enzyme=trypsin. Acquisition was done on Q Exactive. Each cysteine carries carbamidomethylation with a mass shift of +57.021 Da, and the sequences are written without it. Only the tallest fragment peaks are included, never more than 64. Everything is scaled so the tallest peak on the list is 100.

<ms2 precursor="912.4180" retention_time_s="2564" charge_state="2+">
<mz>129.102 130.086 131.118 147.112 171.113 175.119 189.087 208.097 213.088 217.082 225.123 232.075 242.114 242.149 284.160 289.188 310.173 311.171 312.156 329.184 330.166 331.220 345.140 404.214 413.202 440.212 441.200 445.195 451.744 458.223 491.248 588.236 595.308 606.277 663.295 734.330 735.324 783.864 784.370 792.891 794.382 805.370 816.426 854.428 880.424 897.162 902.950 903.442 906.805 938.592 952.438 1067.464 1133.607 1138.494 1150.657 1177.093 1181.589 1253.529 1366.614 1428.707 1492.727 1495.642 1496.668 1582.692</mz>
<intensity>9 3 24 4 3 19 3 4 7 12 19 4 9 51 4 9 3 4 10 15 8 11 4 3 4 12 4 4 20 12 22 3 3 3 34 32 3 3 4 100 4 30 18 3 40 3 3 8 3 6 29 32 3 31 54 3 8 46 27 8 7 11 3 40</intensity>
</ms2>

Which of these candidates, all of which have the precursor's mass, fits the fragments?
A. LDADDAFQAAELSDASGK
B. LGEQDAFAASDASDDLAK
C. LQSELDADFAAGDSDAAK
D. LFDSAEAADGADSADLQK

C.

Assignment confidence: 0.99
Fragment assignments: [(129.102, "y(1)-H2O+"), (130.086, "y(1)-NH3+"), (147.112, "y(1)+"), (189.087, "internal-SE-CO"), (217.082, "internal-SE"), (225.123, "b(2)-NH3+"), (242.149, "b(2)+"), (289.188, "y(3)+"), (311.171, "b(3)-H2O+"), (312.156, "b(3)-NH3+"), (329.184, "b(3)+"), (330.166, "internal-SEL"), (345.140, "internal-QSE"), (404.214, "y(4)+"), (440.212, "b(4)-H2O+"), (441.200, "b(4)-NH3+"), (445.195, "internal-SELD"), (458.223, "b(4)+"), (491.248, "y(5)+"), (606.277, "y(6)+"), (663.295, "y(7)+"), (734.330, "y(8)+"), (805.370, "y(9)+"), (952.438, "y(10)+"), (1067.464, "y(11)+"), (1138.494, "y(12)+"), (1253.529, "y(13)+"), (1366.614, "y(14)+"), (1495.642, "y(15)+"), (1582.692, "y(16)+")]